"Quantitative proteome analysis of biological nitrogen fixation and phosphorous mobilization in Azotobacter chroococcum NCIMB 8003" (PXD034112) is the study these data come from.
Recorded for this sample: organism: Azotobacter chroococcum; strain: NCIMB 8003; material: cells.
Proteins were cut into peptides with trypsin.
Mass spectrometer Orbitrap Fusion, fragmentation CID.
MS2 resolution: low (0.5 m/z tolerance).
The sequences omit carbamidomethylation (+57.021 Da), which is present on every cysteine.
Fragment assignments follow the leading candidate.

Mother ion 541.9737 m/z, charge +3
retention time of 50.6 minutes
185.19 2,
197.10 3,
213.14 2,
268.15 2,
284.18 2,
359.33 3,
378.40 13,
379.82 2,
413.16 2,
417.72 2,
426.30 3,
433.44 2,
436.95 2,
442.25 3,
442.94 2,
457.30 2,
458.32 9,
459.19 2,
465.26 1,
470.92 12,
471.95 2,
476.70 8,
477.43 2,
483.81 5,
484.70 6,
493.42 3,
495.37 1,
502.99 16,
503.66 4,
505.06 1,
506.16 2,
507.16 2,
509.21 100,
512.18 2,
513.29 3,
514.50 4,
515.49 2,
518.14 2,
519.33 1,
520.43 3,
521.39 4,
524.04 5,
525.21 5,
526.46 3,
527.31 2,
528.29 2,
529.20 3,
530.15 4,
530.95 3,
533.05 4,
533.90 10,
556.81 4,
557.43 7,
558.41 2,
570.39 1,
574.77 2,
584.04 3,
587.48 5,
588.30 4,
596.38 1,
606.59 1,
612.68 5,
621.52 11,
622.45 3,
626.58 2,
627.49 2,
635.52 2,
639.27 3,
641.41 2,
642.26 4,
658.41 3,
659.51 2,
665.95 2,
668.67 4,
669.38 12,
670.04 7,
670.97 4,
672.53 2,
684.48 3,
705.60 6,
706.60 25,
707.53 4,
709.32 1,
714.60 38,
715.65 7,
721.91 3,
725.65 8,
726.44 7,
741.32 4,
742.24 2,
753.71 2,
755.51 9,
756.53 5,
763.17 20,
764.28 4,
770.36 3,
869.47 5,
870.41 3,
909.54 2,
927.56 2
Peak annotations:
197.10 b2
359.33 y3
378.40 y7 2+
458.32 y4
459.19 y4 iso1
509.21 y13 3+
557.43 y5
558.41 y5 iso1
621.52 y11 2+
658.41 y6
659.51 y6 iso1
714.60 y12 2+
725.65 b13 2+
741.32 b6
742.24 b6 iso1
755.51 y7
756.53 y7 iso1
763.17 y13 2+
869.47 b7
870.41 b7 iso1
ID: VPWENDKPTVVALR [0.99]
Modified residues: none; Formula: C74H118N20O21; Calculated monoisotopic mass: 1622.8780 Da; Error: +13.1 ppm; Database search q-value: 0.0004